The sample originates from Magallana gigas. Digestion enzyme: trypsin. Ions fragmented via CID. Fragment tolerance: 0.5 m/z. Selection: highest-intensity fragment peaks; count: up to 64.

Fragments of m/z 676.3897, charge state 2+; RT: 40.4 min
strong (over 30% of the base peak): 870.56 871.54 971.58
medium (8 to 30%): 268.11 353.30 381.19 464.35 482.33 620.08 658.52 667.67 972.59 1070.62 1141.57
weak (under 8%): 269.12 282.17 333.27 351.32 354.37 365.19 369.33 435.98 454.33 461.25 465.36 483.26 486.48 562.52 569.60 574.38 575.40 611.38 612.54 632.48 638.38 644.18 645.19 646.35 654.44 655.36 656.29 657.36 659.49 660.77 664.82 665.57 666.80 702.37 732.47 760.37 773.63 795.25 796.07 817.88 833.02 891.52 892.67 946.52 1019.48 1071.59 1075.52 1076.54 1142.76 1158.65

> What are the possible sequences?
LPAVTPAQIQSAR (near certain)

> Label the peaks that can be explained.
333.27 = y3; 461.25 = y4; 574.38 = y5; 702.37 = y6; 870.56 = y8; 971.58 = y9; 486.48 = y9^2+; 1070.62 = y10; 1141.57 = y11; 620.08 = y12^2+; 282.17 = b3; 381.19 = b4; 482.33 = b5; 891.52 = b9; 464.35 = b5-18; 353.30 = a4; 454.33 = a5; 667.67 = precursor-18^2+; 465.36 = b5-18 iso1; 483.26 = b5 iso1; 575.40 = y5 iso1; 871.54 = y8 iso1; 892.67 = b9 iso1; 972.59 = y9 iso1; 1071.59 = y10 iso1; 1142.76 = y11 iso1

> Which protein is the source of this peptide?
Radial spoke head protein 4-like protein A (CGI_10022074, K1RSP5), residues 255 to 267 (not unique: other genes encoding it, 2).